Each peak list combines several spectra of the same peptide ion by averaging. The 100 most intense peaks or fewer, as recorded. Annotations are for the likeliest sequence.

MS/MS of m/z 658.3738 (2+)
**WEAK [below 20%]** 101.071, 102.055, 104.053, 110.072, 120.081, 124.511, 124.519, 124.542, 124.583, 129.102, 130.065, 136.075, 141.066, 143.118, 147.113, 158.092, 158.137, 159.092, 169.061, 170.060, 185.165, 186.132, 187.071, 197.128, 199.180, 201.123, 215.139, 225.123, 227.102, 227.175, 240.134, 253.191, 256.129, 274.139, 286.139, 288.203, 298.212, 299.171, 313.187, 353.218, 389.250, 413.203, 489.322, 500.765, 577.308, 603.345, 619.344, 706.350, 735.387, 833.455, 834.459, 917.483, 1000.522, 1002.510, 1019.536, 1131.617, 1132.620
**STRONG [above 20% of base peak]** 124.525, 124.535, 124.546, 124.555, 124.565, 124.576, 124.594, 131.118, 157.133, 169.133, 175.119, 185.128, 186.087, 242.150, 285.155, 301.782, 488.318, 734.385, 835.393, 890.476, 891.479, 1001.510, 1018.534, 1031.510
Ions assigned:
- y_1, 175.119
- y_2, 288.203
- y_3, 389.250
- y_4, 488.318
- y_5, 603.345
- y_6, 734.385
- y_7, 833.455
- y_8, 890.476
- y_9, 1018.534
- y_10, 1131.617
- b_2, 185.128
- b_3, 298.212
- y_1-NH3, 158.092
- y_9-H2O, 1000.522
- y_9-NH3, 1001.510
- y_9-H2O^2, 500.765
- a_2, 157.133
- QGV internal, 285.155
- LQG internal, 299.171
- Q immonium, 101.071
- M immonium, 104.053
- a_2 M+1, 158.137
- b_2 M+1, 186.132
- y_4 M+1, 489.322
- y_6 M+1, 735.387
- y_7 M+1, 834.459
- y_8 M+1, 891.479
- y_9-NH3 M+1, 1002.510
- y_9 M+1, 1019.536
- y_10 M+1, 1132.620
First choice: ALLQGVMDVTLR, very high, 99%
Monoisotopic mass: 1314.7330 Da | Source protein: Catabolite repressor/activator (cra, P0ACP1) | Residues whose order the peaks leave open: A1-L2

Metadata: Sample organism: Escherichia coli. Method used for fragmentation: HCD.